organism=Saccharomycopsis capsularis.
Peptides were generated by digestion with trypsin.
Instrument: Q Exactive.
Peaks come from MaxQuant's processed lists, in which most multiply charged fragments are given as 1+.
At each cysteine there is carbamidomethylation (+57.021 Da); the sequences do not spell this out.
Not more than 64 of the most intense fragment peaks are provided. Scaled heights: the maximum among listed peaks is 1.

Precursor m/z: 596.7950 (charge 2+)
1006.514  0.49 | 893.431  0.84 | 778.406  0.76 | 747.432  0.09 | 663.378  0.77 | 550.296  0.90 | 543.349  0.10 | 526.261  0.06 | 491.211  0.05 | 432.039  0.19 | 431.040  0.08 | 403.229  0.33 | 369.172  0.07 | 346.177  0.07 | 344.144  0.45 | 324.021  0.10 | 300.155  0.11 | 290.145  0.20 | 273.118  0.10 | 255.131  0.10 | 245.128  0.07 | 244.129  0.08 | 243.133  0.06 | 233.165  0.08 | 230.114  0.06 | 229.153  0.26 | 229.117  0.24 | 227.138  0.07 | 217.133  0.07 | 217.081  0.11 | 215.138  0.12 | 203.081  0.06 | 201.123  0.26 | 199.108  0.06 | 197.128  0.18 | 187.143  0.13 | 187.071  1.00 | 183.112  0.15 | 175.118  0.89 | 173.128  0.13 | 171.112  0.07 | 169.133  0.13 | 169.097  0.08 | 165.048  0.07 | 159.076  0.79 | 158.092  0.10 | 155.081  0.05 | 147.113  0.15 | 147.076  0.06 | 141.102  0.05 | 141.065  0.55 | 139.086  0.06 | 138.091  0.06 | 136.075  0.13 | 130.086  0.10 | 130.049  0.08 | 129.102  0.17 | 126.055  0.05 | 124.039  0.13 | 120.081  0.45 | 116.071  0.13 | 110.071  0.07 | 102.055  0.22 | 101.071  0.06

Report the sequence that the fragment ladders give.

For precursor m/z 596.7950 and charge 2+: neutral mass 1191.575 Da.

Take water plus a proton (19.018) as the start and read the y series from the C-terminus:
y1 175.118: +156.100 = R
y2 290.145: +115.027 = D
y3 403.229: +113.084 = L/I
y4 550.296: +147.067 = F
y5 663.378: +113.082 = L/I
y6 778.406: +115.028 = D
y7 893.431: +115.025 = D
y8 1006.514: +113.083 = L/I
The last y ion falls 186.07 short of MH+, which corresponds to a gap (could be W, or A + D, or E + G, in either order)

b ladder, read from the N-terminal end, beginning with a proton (1.007):
b? 187.071: +186.064 = a gap (could be W, or A + D, or E + G, in either order)
b? 300.155: +113.084 = L/I

The steps fix <gap 186.064>LDDLFLDR, where a mass stands for residues that they leave open. Each L may be isoleucine.

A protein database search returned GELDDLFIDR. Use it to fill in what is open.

- GE: calculated 186.064, observed 186.064
Total: 1191.577 Da calculated, 1191.575 Da from the precursor.

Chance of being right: 0.99
Peak identities: E immonium 102.055; F immonium 120.081; y1-NH3 158.092; a2 159.076; y1 175.118; b2 187.071; internal-LD-CO 201.123; internal-EL-CO 215.138; internal-LD 229.117; internal-EL 243.133; y2-NH3 273.118; y2 290.145; b3 300.155; internal-LDD 344.144; y3 403.229; internal-DDLF 491.211; y4 550.296; y5 663.378; y6 778.406; y7 893.431; y8 1006.514